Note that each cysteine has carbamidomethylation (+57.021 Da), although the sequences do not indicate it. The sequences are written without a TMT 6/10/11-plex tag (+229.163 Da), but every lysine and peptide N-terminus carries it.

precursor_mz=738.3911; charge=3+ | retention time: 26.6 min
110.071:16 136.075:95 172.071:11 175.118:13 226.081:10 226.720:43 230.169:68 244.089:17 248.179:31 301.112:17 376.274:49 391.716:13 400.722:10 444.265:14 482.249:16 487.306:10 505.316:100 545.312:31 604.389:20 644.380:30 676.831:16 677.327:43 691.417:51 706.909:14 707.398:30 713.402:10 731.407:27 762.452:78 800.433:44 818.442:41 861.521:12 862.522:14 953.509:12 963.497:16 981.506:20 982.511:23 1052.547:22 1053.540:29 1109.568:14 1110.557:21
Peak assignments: 376.274 = y_1, 505.316 = y_2, 604.389 = y_3, 691.417 = y_4, 762.452 = y_5, 861.521 = y_6, 444.265 = b_2, 545.312 = b_3, 644.380 = b_4, 731.407 = b_5, 818.442 = b_6, 981.506 = b_7, 1052.547 = b_8, 1109.568 = b_9, 487.306 = y_2-H2O, 713.402 = b_5-H2O, 800.433 = b_6-H2O, 963.497 = b_7-H2O, 953.509 = a_7, 172.071 = int(GN), 226.081 = int(NE-H2O), 244.089 = int(NE), 301.112 = int(GNE), 136.075 = immonium Y, 230.169 = whole tag, 982.511 = b_7 isotope, 1053.540 = b_8 isotope
Suggested sequence: VDTVSSYAGNEVASVEK
How sure: 0.99
Mass error: -5.2 ppm; Backbone bonds with an ion: 14 of 16; Residues whose order the peaks leave open: V1-D2, N10-E11

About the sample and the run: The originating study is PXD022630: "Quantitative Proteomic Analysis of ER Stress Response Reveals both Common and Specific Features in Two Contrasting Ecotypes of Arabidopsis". Sample organism: Arabidopsis thaliana. Proteins were proteolysed with trypsin. MS/MS on Q Exactive, fragmentation by HCD.